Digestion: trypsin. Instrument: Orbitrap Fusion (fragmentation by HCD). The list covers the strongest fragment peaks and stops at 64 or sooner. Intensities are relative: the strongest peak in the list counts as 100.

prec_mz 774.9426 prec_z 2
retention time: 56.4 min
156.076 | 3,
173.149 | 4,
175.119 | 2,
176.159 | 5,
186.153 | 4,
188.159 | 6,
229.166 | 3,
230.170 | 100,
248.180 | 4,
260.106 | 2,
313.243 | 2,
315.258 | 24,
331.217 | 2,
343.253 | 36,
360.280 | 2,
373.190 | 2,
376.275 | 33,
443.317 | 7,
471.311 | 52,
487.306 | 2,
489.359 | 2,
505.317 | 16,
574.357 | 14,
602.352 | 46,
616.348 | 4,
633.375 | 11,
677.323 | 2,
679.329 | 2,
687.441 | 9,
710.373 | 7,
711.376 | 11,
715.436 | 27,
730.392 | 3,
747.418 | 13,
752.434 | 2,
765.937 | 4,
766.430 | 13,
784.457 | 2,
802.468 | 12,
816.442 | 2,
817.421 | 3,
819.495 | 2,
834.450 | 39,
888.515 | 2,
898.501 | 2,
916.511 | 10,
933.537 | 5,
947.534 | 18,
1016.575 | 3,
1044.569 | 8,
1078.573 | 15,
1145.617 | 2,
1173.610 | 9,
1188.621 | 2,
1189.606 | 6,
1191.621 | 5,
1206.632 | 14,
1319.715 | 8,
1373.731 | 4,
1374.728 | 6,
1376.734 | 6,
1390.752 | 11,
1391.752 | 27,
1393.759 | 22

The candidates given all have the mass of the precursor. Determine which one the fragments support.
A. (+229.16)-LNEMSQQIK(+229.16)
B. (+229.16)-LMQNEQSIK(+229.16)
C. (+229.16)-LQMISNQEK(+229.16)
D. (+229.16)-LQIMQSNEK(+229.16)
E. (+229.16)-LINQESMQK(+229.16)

Answer: C
Count of matched b and y ions: 5 for A, 7 for B, 16 for C, 10 for D and 4 for E.

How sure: firm, 99%
Annotated peaks: y1 (376.275), y2 (505.317), y3 (633.375), y4 (747.418), y5 (834.450), y6 (947.534), y7 (1078.573), y8 (1206.632), b1 (343.253), b2 (471.311), b3 (602.352), b4 (715.436), b5 (802.468), b6 (916.511), b7 (1044.569), b8 (1173.610), y2-H2O (487.306), y3-NH3 (616.348), y4-NH3 (730.392), y5-H2O (816.442), y5-NH3 (817.421), y8-H2O (1188.621), y8-NH3 (1189.606), b5-H2O (784.457), b6-H2O (898.501), a1 (315.258), a2 (443.317), a3 (574.357), a4 (687.441), a6 (888.515), a7 (1016.575), a8 (1145.617), p-H2O++ (765.937), p-NH3++ (766.430), int. QM (260.106), int. QMI (373.190), tag ion (230.170)